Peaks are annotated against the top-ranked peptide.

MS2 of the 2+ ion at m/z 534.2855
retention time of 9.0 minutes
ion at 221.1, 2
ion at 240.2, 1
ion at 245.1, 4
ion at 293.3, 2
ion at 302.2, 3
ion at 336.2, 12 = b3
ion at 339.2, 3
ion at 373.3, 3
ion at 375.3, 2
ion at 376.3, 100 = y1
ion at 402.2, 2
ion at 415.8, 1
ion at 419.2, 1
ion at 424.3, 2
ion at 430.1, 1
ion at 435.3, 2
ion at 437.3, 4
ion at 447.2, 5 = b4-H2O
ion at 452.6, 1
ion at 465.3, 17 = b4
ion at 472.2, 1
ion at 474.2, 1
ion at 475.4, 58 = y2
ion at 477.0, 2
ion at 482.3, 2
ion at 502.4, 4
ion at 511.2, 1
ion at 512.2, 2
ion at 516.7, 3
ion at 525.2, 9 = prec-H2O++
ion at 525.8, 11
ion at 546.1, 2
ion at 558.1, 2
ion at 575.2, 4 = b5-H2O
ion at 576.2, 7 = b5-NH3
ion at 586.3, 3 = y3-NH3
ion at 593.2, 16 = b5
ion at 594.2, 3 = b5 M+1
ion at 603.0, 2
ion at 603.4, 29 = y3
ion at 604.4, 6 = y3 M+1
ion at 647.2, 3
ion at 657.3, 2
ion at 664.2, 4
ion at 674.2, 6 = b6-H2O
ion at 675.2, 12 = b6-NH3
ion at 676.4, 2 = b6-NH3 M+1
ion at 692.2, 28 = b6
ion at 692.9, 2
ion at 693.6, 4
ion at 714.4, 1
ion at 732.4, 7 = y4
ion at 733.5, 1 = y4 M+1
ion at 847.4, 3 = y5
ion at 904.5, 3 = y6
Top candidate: YGDEQVK[TMT6plex], probability 0.99
Modifications: a TMT 6/10/11-plex tag on K7 | Molecular formula: C44[13C]4H75N10[15N]O16 | Monoisotopic mass: 1066.5498 Da | Error: +6.2 ppm | Bonds covered: 6 of 6 | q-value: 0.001 | Source protein: 2,3-bisphosphoglycerate-dependent phosphoglycerate mutase (gpmA, P62709) | Organism: Escherichia coli | Neutral mass: 1066.556 Da | Order not shown by the fragments: none

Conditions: Sample source (organism): Escherichia coli. Recorded for this sample: strain: DH5-alpha; material: cell lysate digest; medium: LB broth. Digestion protease: trypsin. Fragmentation: CID; instrument: Orbitrap Fusion. Fragment tolerance: 0.5 m/z.